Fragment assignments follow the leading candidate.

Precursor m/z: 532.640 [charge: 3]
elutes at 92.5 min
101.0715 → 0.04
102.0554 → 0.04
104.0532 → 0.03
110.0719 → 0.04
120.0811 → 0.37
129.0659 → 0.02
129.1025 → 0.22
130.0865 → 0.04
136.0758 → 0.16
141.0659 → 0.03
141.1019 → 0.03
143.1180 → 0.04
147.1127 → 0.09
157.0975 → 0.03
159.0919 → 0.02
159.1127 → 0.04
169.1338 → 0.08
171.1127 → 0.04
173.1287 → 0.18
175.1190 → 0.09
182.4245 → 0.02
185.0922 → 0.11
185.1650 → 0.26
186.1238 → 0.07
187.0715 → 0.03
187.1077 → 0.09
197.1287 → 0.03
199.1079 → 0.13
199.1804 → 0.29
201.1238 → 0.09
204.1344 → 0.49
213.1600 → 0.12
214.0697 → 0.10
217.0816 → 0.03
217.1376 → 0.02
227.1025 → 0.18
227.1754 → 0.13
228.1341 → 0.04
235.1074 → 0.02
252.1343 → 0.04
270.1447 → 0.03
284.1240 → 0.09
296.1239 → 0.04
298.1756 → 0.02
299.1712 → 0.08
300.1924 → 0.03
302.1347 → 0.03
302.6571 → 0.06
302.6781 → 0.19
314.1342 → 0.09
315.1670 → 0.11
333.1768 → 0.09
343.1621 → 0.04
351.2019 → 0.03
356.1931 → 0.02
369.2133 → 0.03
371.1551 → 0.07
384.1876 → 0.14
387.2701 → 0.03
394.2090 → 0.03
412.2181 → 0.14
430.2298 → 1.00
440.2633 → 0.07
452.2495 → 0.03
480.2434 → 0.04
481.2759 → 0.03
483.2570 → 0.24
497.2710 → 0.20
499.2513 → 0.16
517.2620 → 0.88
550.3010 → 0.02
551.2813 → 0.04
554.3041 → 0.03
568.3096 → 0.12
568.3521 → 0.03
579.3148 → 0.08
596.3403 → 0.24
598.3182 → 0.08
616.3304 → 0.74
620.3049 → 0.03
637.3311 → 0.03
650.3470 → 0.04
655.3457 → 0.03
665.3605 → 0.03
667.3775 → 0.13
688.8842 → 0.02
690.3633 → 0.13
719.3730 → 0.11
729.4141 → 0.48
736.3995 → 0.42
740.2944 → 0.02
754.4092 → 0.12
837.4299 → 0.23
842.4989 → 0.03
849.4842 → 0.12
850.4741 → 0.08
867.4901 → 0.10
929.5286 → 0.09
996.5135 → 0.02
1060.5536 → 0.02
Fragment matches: Imm-E (102.0554) | y1-H2O (129.1025) | y1-NH3 (130.0865) | y1 (147.1127) | int(SP-CO) (157.0975) | a2 (169.1338) | int(PT-CO) (171.1127) | int(SI-CO) (173.1287) | int(SP) (185.0922) | int(LV-CO) (185.1650) | y2-H2O (186.1238) | int(EG) (187.0715) | y2-NH3 (187.1077) | b2 (197.1287) | int(PT) (199.1079) | int(IL-CO) (199.1804) | int(SI) (201.1238) | y2 (204.1344) | int(LV) (213.1600) | int(PE) (227.1025) | int(IL) (227.1754) | int(NL) (228.1341) | int(PTA-H2O) (252.1343) | int(PTA) (270.1447) | int(PEG) (284.1240) | int(SPE-H2O) (296.1239) | b3 (298.1756) | int(ANL) (299.1712) | int(LVS) (300.1924) | int(SPE) (314.1342) | y3-H2O (315.1670) | y3 (333.1768) | b4-H2O (351.2019) | b4 (369.2133) | int(SPEG) (371.1551) | int(PTAN) (384.1876) | y4-H2O (412.2181) | y4 (430.2298) | b5 (483.2570) | int(PTANL) (497.2710) | y5-H2O (499.2513) | y5 (517.2620) | int(PTANLA) (568.3096) | b6-NH3 (579.3148) | b6 (596.3403) | y6-H2O (598.3182) | y6 (616.3304) | b7-NH3 (650.3470) | b7 (667.3775) | y7 (729.4141) | b8-H2O (736.3995) | b8 (754.4092) | y8 (842.4989) | b9-H2O (849.4842) | b9-NH3 (850.4741) | b9 (867.4901) | y9 (929.5286)
Peptide candidates:
#1 VPTANLASILVSPEGK, 99%
Chemical formula: C71H122N18O23
Calculated mass: 1594.8930 Da
Intensity explained: 79%
Bonds covered: 14 of 15

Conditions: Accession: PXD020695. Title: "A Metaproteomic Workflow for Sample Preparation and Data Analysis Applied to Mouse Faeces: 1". Conditions of this sample: organism: mouse gut metagenome; material: faeces. Cleavage enzyme: trypsin. Fragmentation by HCD; spectra measured on Q Exactive HF.